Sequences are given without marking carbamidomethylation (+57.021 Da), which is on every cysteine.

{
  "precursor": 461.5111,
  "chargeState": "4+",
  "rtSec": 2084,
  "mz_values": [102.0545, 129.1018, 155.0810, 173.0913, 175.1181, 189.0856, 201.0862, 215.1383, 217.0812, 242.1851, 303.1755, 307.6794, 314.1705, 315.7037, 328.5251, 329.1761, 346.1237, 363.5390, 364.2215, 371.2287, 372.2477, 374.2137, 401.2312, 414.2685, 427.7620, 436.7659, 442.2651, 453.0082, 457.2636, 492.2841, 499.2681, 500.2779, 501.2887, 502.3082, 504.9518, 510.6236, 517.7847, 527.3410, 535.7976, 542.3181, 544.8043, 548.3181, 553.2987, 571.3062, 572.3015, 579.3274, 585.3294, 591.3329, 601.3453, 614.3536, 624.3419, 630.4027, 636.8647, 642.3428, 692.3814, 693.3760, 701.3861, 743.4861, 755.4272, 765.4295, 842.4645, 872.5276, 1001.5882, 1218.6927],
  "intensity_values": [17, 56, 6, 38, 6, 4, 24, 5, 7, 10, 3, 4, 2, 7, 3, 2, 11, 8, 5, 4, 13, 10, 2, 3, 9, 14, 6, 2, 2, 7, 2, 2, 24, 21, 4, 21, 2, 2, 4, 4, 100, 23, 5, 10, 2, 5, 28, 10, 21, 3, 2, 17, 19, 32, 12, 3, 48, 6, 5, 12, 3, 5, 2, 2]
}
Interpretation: AELKEALSEEIKKAQR
Probability: 99%
PTMs: none
Chemical formula: C79H139N23O27
Calculated monoisotopic mass: 1842.0211 Da
Precursor mass error: -3.1 ppm
From protein: Guanylate kinase (GUK1, Q16774)
Residues: 179-194
Observed mass: 1842.015 Da
Fragment assignments:
102.0545 → Imm-E
173.0913 → a2
175.1181 → y1
189.0856 → int SE-CO
201.0862 → b2
217.0812 → int SE
242.1851 → int LK
303.1755 → y2
314.1705 → b3
315.7037 → y5 2+
346.1237 → int SEE
363.5390 → y9 3+
371.2287 → int ELK
372.2477 → y6 2+
374.2137 → y3
401.2312 → y10 3+
414.2685 → a4
427.7620 → y7-H2O 2+
436.7659 → y7 2+
442.2651 → b4
492.2841 → y8-H2O 2+
501.2887 → y8 2+
502.3082 → y4
510.6236 → y13 3+
535.7976 → y9-H2O 2+
544.8043 → y9 2+
548.3181 → y14 3+
553.2987 → b5-H2O
571.3062 → b5
591.3329 → y15 3+
601.3453 → y10 2+
630.4027 → y5
636.8647 → y11 2+
642.3428 → b6
692.3814 → y12-H2O 2+
701.3861 → y12 2+
743.4861 → y6
755.4272 → b7
765.4295 → y13 2+
842.4645 → b8
872.5276 → y7

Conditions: organism=Homo sapiens. For these spectra the fragmentation method was HCD.